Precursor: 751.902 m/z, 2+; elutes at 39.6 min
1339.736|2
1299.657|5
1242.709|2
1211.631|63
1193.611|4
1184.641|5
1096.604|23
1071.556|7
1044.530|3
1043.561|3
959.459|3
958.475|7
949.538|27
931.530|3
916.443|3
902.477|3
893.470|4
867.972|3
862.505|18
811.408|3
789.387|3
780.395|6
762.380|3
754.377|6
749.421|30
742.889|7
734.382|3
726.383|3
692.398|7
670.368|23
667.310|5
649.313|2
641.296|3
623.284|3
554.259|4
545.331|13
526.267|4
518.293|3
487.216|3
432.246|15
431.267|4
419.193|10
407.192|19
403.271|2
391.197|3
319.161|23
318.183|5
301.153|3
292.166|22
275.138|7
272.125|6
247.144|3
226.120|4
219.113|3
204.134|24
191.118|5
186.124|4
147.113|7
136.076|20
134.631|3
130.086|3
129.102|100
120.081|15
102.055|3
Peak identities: 147.113 = y1, 204.134 = y2, 319.161 = y3, 432.246 = y4, 545.331 = y5, 692.398 = y6, 749.421 = y7, 862.505 = y8, 949.538 = y9, 1096.604 = y10, 1211.631 = y11, 1339.736 = y12, 670.368 = y12^2, 292.166 = b2, 407.192 = b3, 554.259 = b4, 641.296 = b5, 754.377 = b6, 811.408 = b7, 958.475 = b8, 1071.556 = b9, 1184.641 = b10, 1299.657 = b11, 129.102 = y1-H2O, 130.086 = y1-NH3, 186.124 = y2-H2O, 301.153 = y3-H2O, 931.530 = y9-H2O, 1193.611 = y11-H2O, 275.138 = b2-NH3, 623.284 = b5-H2O, 526.267 = a4, 726.383 = a6, 1043.561 = a9, 742.889 = p-H2O^2, 318.183 = int(LGF), 391.197 = int(KDF), 431.267 = int(LGFL), 120.081 = F immonium, 136.076 = Y immonium
Rank 1: YKDFSLGFLIDGK
Probability correct: 99%
Close rivals: none close
Molecular formula: C72H107N15O20; Theoretical neutral mass: 1501.7817 Da; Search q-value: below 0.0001; Taxon: Cellulophaga lytica

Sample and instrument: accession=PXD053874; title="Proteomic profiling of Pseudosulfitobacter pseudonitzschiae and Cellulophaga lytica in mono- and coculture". The study covers Cellulophaga lytica and Pseudosulfitobacter pseudonitzschiae. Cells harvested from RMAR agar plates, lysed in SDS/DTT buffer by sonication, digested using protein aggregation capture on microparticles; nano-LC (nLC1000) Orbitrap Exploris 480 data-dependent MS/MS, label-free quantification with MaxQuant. Conditions of this sample: material: cells from agar colonies; medium: RMAR agar (1.2% agar). Peptides were generated by digestion with trypsin. Recorded with HCD fragmentation (instrument: Orbitrap Exploris 480).